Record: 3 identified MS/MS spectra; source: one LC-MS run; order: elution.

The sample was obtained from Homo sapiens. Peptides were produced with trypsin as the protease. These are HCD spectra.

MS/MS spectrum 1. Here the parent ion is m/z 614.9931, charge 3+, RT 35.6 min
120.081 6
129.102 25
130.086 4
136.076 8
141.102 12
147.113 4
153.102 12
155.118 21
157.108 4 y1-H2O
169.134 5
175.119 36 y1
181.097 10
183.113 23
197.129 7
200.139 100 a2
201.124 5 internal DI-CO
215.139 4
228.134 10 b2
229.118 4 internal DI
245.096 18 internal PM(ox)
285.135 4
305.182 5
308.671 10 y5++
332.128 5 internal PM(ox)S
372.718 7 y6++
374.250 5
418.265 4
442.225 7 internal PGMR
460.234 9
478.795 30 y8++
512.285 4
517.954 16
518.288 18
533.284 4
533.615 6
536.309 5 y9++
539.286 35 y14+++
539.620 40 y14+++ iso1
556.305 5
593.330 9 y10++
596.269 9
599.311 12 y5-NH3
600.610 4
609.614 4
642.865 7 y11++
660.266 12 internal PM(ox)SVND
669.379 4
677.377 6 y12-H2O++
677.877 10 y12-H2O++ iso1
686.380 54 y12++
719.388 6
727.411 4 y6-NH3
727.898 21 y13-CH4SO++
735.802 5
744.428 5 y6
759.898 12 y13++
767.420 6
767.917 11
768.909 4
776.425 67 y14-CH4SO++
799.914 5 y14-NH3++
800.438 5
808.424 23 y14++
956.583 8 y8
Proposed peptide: NIPM(ox)SVNDIVKPGMRR (99%)
Formula: C77H135N25O23S2
Monoisotopic mass: 1841.9604 Da
Share of listed intensity explained: 67%
Source protein: DnaJ homolog subfamily B member 4 (DNAJB4, Q9UDY4)
Location: 276-291

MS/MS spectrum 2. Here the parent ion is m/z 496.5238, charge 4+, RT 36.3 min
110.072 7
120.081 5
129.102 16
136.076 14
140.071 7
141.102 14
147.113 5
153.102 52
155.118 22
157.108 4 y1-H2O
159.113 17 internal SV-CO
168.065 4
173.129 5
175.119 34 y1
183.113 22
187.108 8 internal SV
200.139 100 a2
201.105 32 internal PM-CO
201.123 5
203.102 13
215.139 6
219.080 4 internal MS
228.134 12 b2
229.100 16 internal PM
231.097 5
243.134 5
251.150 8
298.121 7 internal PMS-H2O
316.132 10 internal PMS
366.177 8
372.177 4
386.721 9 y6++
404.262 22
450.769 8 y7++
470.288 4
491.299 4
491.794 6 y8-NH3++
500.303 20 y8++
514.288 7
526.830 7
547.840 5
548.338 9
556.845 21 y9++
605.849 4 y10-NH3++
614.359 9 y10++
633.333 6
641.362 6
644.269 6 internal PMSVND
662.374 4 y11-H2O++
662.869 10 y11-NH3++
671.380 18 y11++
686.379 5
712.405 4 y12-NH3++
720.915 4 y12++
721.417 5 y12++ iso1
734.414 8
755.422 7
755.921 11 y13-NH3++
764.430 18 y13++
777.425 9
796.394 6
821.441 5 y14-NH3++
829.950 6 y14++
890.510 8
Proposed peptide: NIPMSVNDIVKPGMRRR (99%)
Formula: C83H147N29O23S2
Monoisotopic mass: 1982.0666 Da
Share of listed intensity explained: 55%
Source protein: DnaJ homolog subfamily B member 4 (DNAJB4, Q9UDY4)
Location: 276-292

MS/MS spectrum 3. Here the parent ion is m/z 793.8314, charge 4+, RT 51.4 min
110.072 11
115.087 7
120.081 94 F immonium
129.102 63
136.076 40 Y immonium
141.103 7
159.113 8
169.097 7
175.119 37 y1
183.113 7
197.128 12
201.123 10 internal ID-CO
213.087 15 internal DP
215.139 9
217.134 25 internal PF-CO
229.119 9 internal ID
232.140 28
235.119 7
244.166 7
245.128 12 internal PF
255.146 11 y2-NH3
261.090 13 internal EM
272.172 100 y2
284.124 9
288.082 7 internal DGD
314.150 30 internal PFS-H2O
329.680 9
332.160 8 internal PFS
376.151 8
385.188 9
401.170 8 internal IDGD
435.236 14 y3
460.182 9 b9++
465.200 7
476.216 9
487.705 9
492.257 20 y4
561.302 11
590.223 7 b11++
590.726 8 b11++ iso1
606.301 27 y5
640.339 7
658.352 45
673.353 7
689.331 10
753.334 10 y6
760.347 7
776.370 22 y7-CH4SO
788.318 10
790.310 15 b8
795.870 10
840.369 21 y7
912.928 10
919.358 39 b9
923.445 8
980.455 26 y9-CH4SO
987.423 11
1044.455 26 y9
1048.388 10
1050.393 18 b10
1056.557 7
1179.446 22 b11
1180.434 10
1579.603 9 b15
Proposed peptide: MGGGRDSEEMEIDGDPFSAFGFSM(ox)NGYPR (99%)
Formula: C134H194N36O48S3
Monoisotopic mass: 3171.3008 Da
Share of listed intensity explained: 64%
Source protein: DnaJ homolog subfamily B member 4 (DNAJB4, Q9UDY4)
Location: 116-144